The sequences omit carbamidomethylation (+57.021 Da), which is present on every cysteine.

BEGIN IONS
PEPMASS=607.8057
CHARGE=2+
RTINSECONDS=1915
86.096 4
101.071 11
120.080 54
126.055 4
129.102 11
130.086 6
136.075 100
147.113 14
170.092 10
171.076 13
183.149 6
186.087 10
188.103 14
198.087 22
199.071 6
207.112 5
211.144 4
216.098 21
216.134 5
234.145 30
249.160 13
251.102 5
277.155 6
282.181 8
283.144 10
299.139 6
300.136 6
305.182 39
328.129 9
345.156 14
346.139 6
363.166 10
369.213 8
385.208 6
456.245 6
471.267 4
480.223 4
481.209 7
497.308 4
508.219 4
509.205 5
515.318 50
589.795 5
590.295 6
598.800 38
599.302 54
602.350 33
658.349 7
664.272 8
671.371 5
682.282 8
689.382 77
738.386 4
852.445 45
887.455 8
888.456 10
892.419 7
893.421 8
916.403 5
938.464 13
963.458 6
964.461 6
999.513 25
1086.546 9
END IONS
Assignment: QSFYSSPIASK, 99%
Modifications: none | Formula: C55H83N13O18 | Monoisotopic mass: 1213.5979 Da | Share of listed intensity explained: 82% | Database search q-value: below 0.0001 | Measured neutral mass: 1213.597 Da
Peak annotations: 147.113 [y1], 234.145 [y2], 305.182 [y3], 515.318 [y5], 602.350 [y6], 689.382 [y7], 852.445 [y8], 999.513 [y9], 1086.546 [y10], 216.098 [b2], 363.166 [b3], 129.102 [y1-H2O], 130.086 [y1-NH3], 216.134 [y2-H2O], 497.308 [y5-H2O], 249.160 [y5-H2O 2+], 671.371 [y7-H2O], 198.087 [b2-H2O], 199.071 [b2-NH3], 345.156 [b3-H2O], 346.139 [b3-NH3], 508.219 [b4-H2O], 509.205 [b4-NH3], 682.282 [b6-H2O], 892.419 [b8-H2O], 963.458 [b9-H2O], 101.071 [a1], 188.103 [a2], 598.800 [p-H2O 2+], 183.149 [int PI-CO], 211.144 [int PI], 251.102 [int YS], 282.181 [int PIA], 369.213 [int SPIA], 385.208 [int SSPI], 86.096 [Imm-L/I], 120.080 [Imm-F], 136.075 [Imm-Y], 599.302 [p-H2O 2+ 13C], 964.461 [b9-H2O 13C]

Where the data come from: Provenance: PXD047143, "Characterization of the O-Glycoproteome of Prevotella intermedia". Derived from Prevotella intermedia ATCC 25611 = DSM 20706. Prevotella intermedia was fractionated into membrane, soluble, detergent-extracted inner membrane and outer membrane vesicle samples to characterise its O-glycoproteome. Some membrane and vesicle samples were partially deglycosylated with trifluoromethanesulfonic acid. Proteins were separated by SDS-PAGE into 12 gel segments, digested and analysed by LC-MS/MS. Recorded for this sample: strain: ATCC 25611. Digestion enzyme: trypsin. Instrument of acquisition: Orbitrap Fusion Lumos.